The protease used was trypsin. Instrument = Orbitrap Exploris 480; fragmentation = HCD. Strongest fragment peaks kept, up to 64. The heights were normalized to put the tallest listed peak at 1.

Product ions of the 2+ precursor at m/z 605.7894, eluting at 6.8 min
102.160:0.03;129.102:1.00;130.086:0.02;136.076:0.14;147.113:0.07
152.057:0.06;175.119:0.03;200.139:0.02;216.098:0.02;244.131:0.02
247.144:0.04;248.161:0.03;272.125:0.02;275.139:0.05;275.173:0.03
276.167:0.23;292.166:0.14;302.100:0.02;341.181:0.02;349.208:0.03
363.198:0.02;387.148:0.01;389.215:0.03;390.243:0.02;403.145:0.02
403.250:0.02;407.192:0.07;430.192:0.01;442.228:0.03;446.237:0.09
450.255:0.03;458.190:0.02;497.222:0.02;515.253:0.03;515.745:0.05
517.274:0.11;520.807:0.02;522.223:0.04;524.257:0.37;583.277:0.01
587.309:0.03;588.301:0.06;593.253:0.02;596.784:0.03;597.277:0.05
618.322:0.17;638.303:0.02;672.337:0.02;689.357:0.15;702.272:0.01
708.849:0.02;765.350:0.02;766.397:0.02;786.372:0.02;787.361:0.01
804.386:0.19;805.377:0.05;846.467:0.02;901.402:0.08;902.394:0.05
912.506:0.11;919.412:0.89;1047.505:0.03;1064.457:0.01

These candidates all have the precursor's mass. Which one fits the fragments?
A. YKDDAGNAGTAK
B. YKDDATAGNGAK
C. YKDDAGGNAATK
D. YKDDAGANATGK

B fits best. Tally of matched b and y ions: 13 for A, 18 for B, 13 for C and 12 for D.

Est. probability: 99%
Annotation:
y1-H2O: 129.10
y10: 919.41
y11 2+: 524.26
y9: 804.39
y7: 618.32
y8: 689.36
imm. Y: 136.08
b2: 292.17
y6: 517.27
y5: 446.24
y10-H2O: 901.40
b3: 407.19
y1: 147.11
y11-NH3 2+: 515.75
y10-NH3: 902.39
p-NH3 2+: 597.28
b2-NH3: 275.14
b4: 522.22
p-H2O 2+: 596.78
y11: 1047.51
y3: 275.17
y4: 389.22
y11-H2O 2+: 515.25
y1-NH3: 130.09
b5: 593.25
y2-H2O: 200.14
y8-NH3: 672.34
y9-H2O: 786.37
int DDAT: 403.15
int KD: 244.13
b7: 765.35
b10 2+: 497.22
int DDA: 302.10
int KDDA: 430.19
b11: 1064.46
y9-NH3: 787.36